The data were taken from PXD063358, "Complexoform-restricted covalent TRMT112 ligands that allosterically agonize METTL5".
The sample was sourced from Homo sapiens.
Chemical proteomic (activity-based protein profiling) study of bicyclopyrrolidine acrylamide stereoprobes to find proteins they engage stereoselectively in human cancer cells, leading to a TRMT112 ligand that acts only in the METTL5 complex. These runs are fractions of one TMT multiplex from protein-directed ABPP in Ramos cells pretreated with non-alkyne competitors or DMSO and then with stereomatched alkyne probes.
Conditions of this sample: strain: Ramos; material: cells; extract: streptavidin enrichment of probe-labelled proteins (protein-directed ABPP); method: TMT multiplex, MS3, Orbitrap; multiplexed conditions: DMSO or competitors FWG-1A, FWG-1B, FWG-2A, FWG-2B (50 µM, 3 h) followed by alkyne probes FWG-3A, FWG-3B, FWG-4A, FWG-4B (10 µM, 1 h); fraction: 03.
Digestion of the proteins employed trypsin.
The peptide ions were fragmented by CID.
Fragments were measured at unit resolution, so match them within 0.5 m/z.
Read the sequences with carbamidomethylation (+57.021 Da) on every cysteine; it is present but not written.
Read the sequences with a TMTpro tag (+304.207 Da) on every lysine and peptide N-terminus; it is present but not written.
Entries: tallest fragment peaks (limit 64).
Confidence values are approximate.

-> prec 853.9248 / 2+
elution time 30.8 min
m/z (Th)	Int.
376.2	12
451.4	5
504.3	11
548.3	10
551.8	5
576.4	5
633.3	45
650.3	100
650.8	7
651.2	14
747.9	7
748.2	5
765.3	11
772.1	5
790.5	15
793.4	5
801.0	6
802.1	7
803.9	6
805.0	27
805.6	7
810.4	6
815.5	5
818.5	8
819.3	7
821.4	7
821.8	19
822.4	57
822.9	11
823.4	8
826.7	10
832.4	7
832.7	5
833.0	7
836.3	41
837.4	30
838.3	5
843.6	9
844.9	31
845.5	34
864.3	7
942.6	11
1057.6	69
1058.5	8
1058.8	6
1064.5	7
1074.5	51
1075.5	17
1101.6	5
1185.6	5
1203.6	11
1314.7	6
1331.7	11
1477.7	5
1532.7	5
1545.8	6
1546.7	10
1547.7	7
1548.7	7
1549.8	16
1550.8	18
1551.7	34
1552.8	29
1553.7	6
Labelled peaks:
650.3,y7
765.3,y8 +D
864.3,y9 +V
1074.5,y11 +PL
1203.6,y12 +E
1331.7,y13 +Q
376.2,b1 +A
504.3,b2 +Q
633.3,b3 +E
843.6,b5 +PL
942.6,b6 +V
1057.6,b7 +D
1532.7,b13
748.2,y8-17
1185.6,y12-18
815.5,a5
844.9,p-18^2+
1058.5,b7 13C
1075.5,y11 13C
Assignment: AQEPLVDGCSGGGR
Reliability: 99%
Modifications: only the fixed ones | Intensity explained: 43% | Bond coverage: 7 of 13 | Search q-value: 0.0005 | Source protein: Endoplasmic reticulum metallopeptidase 1 (ERMP1, Q7Z2K6) | Taxon: Homo sapiens | Order taken from the database: P4-L5, G8-G13